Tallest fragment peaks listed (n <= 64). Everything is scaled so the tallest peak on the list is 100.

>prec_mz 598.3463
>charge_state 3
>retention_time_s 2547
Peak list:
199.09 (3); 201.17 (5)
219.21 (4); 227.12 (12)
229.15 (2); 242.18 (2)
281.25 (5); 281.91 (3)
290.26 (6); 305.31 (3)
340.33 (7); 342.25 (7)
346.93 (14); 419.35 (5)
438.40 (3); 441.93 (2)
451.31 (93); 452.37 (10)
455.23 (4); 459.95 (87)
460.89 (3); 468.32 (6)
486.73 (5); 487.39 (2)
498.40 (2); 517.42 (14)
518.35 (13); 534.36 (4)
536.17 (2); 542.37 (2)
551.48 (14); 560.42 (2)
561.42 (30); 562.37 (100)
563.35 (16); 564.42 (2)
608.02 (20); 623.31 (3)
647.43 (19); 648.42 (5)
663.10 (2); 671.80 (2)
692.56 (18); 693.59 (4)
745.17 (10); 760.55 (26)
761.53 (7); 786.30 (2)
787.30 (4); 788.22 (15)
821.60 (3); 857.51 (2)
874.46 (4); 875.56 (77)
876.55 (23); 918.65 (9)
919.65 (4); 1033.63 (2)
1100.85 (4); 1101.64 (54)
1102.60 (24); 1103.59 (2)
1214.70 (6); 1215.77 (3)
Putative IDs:
  (itraq8)-NVELDPEIQK(itraq8) [tentative]
  (itraq8)-NVEIDPEIQK(itraq8) [tentative]
Observed mass: 1792.017 Da
Fragment assignments (first sequence): y2++ at 290.26, y3++ at 346.93, b1+ at 419.35, b5++ at 438.40, y1+ at 451.31, y1+ isotope at 452.37, y5++ at 459.95, y6++ at 517.42, b7-H2O++ at 542.37, b7++ at 551.48, y2-H2O+ at 561.42, y2-NH3+ at 562.37, y2-NH3+ isotope at 563.35, b8++ at 608.02, b3+ at 647.43, b3+ isotope at 648.42, y3+ at 692.56, y3+ isotope at 693.59, b4+ at 760.55, b4+ isotope at 761.53, y4+ at 821.60, b5-H2O+ at 857.51, b5+ at 875.56, b5+ isotope at 876.55, y5+ at 918.65, y5+ isotope at 919.65, y6+ at 1033.63, b7+ at 1101.64, b7+ isotope at 1102.60, b8+ at 1214.70, b8+ isotope at 1215.77

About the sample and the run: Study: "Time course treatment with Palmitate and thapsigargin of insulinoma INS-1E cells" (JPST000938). The sample originates from Rattus rattus. Rat INS-1E insulinoma cells were treated with palmitate or thapsigargin over a time course (0, 4, 16, 24 h) in biological duplicate, each set labelled with iTRAQ 8-plex. The study maps the beta-cell proteome response to lipotoxicity and ER stress. The proteins were cleaved with trypsin. Tandem mass spectra were obtained on LTQ Orbitrap Velos by means of CID fragmentation. Fragments were measured at unit resolution, so match them within 0.5 m/z.